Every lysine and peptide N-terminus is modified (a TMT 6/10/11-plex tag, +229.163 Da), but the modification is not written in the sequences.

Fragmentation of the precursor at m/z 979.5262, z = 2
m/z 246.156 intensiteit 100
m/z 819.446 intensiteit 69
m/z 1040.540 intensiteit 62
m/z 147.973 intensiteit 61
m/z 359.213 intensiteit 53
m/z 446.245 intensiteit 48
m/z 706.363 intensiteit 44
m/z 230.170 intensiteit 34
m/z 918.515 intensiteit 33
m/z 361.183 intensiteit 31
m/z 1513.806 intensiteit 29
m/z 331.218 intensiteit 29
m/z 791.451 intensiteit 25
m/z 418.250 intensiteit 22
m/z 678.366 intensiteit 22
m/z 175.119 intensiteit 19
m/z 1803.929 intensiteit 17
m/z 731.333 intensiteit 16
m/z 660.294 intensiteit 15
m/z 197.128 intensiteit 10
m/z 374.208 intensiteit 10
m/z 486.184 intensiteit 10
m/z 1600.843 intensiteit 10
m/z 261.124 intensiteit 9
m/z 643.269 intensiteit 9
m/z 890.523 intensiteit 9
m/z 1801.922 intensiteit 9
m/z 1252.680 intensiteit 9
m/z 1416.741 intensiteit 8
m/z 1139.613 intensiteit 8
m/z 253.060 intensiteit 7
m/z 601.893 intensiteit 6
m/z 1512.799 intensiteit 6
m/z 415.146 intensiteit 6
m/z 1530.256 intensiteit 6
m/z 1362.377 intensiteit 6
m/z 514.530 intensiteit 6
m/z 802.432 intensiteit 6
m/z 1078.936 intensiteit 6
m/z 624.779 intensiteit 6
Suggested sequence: ESPYLVPVIAPSDDAR
Confidence in the match: 0.99
PTMs: only the fixed ones; Chemical formula: C85[13C]4H141N20[15N]O28; Precursor mass error: +1.0 ppm; Explained intensity: 79%; Cleavages seen: 10 of 15; Organism: Canis lupus; Neutral mass: 1957.038 Da; Specificity: one end was not made by the enzyme; Order taken from the database: P3-Y4, P7-I9, P11-D13
Annotated peaks: y_1 175.119 | int. VP 197.128 | tag ion 230.170 | y_2 246.156 | int. PY 261.124 | a_1 331.218 | b_1 359.213 | y_3 361.183 | int. PYL 374.208 | int. PSDD 415.146 | a_2 418.250 | b_2 446.245 | int. PSDDA 486.184 | y_6-NH3 643.269 | y_6 660.294 | a_4 678.366 | b_4 706.363 | y_7 731.333 | a_5 791.451 | b_5 819.446 | a_6 890.523 | b_6 918.515 | y_10 1040.540 | y_11 1139.613 | y_12 1252.680 | y_14 1512.799

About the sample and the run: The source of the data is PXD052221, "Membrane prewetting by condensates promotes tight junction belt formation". Sample: Canis lupus familiaris. Recorded for this sample: strain: MDCK-II. The digestion used trypsin. For these measurements the instrument was Orbitrap Fusion Lumos.